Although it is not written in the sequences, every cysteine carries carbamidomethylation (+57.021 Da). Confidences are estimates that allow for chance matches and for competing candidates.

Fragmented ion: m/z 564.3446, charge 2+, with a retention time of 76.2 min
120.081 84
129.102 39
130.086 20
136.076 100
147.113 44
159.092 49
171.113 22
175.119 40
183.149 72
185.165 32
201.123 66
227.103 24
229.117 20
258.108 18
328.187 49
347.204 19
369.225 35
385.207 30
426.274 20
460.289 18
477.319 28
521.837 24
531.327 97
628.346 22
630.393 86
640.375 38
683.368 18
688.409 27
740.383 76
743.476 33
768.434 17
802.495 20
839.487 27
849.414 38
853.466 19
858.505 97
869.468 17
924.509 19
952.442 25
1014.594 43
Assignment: LGVDLVALATR, 99%
Modified residues: none
Molecular formula: C50H90N14O15
Calculated mass: 1126.6710 Da
Intensity explained: 34%
Cleavages seen: 9 of 10
Source protein: Multifunctional protein CAD (Cad, B2RQC6)
Peptide ends: one end was not made by the enzyme
Residues whose order the peaks leave open: A9-T10
Annotated peaks: 858.505 = y8; 531.327 = y5; 630.393 = y6; 328.187 = VDL internal; 1014.594 = y10; 175.119 = y1; 743.476 = y7; 385.207 = b4; 171.113 = b2; 347.204 = y3; 460.289 = y4

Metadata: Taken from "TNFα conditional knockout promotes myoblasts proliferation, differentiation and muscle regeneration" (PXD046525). The sample is from Mus musculus. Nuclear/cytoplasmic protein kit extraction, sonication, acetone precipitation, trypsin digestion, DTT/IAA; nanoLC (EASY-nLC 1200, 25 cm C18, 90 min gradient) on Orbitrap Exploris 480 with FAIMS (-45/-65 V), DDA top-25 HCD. Sample conditions: material: primary myoblasts; genotype: floxed control (Tnf flox); time: 2 days differentiation; extract: cytoplasmic protein fraction. The digesting enzyme was trypsin. Tandem mass spectra were obtained on Orbitrap Exploris 480 by means of HCD fragmentation.